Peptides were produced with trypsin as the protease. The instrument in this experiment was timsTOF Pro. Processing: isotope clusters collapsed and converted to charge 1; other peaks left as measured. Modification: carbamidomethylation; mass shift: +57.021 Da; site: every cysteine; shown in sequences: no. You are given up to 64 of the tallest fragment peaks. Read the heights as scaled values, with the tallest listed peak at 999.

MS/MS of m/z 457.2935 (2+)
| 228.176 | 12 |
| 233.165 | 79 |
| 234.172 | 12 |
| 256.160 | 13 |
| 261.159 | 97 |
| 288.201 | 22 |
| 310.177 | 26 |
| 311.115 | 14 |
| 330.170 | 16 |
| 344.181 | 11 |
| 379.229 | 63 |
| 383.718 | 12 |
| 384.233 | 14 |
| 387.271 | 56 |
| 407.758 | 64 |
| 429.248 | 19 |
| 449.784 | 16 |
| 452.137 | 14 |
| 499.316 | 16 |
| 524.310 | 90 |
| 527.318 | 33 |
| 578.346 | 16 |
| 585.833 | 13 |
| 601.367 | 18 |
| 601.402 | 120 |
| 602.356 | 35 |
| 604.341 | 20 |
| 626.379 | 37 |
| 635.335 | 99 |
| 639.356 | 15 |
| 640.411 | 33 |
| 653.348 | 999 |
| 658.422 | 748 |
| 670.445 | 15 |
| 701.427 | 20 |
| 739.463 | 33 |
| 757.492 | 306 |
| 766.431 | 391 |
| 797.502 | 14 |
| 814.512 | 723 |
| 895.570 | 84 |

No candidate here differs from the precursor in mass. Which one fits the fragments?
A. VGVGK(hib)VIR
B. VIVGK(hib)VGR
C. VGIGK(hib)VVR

A - VGVGK(hib)VIR. How many b and y ions does each candidate match? 10 for A, 5 for B and 5 for C.

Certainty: 90%
Fragment ions: y2 = 288.201, y3 = 387.271, y7(2+) = 407.758, b5 = 527.318, y4 = 601.402, b6 = 626.379, y5 = 658.422, b7 = 739.463, y6 = 757.492, y7 = 814.512